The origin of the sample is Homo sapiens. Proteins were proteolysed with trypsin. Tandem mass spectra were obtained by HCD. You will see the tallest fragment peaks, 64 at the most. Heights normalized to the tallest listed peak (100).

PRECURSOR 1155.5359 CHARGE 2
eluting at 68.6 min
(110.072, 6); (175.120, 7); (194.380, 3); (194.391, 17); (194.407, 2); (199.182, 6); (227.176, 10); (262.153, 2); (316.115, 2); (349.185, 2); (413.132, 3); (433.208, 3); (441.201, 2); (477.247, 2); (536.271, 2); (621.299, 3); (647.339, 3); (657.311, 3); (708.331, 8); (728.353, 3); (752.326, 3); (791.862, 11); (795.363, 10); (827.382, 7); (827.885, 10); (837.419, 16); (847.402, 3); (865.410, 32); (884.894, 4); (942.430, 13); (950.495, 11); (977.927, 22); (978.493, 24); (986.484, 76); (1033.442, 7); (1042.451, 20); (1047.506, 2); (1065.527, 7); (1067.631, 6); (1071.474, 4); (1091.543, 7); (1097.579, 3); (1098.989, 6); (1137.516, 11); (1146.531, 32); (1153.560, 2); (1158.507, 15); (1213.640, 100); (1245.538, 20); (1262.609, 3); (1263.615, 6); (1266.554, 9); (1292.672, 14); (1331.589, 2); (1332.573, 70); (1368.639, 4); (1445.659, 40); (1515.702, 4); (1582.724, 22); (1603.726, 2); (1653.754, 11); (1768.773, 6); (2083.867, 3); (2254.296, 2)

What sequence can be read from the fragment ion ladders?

With a charge of 2+, the precursor at m/z 1155.5359 amounts to 2309.057 Da as a neutral molecule.

y series, read from the C-terminus, beginning at water plus a proton (19.018):
y1 175.120: +156.102 = R
y2 262.153: +87.033 = S
y3 349.185: +87.032 = S
y4 477.247: +128.062 = Q
y6 621.299: +144.052 = tentatively G + S, order unknown
y7 708.331: +87.032 = S
y8 795.363: +87.032 = S
y9 942.430: +147.067 = F
y10 1071.474: +129.044 = perhaps E
y11 1158.507: +87.033 = S
y12 1245.538: +87.031 = S
y13 1332.573: +87.035 = S
y14 1445.659: +113.086 = L/I
y15 1582.724: +137.065 = H
y16 1653.754: +71.030 = A
y17 1768.773: +115.019 = D
Last y ion to MH+: 541.29 = an unresolved gap

b ladder (N-terminus first), start = proton (1.007):
b2 227.176: +226.169 = perhaps L/I + L/I
b? 657.311: +430.135 = an unresolved gap
b? 728.353: +71.042 = A
b? 865.410: +137.057 = H
b? 978.493: +113.083 = L/I
b? 1065.527: +87.034 = S
b? 1368.639: +303.112 = an unresolved gap
b? 1515.702: +147.063 = F

b 227.176 plus y 1768.773 differs from the neutral mass plus two protons by 315.12 = tentatively E + W, order unknown

From these steps alone: <226.169><315.12>DAHLSSS<129.044>FSS<144.052>QSSR. L = Leu or Ile.

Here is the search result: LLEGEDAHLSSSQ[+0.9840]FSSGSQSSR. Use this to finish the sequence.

- LL: calculated 226.168, observed 226.169
- EGE: calculated 315.107, observed 315.12
- Q[+0.9840]: calculated 129.043, observed 129.044
- GS: calculated 144.053, observed 144.052
The peptide's calculated mass is 2309.041 Da.

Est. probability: 0.99
Annotated peaks: 110.072 = H immonium, 175.120 = y1, 199.182 = a2, 227.176 = b2, 262.153 = y2, 316.115 = internal-EGE, 349.185 = y3, 477.247 = y4, 621.299 = y6, 657.311 = b6, 708.331 = y7, 728.353 = b7, 791.862 = y15(2+), 795.363 = y8, 827.382 = y16(2+), 827.885 = y16(2+) M+1, 837.419 = a8, 847.402 = b8-H2O, 865.410 = b8, 884.894 = y17(2+), 942.430 = y9, 950.495 = a9, 977.927 = y19(2+), 978.493 = b9, 1033.442 = y20-H2O(2+), 1042.451 = y20(2+), 1047.506 = b10-H2O, 1065.527 = b10, 1071.474 = y10, 1098.989 = y21(2+), 1146.531 = precursor-H2O(2+), 1158.507 = y11, 1245.538 = y12, 1332.573 = y13, 1368.639 = b13, 1445.659 = y14, 1515.702 = b14, 1582.724 = y15, 1653.754 = y16, 1768.773 = y17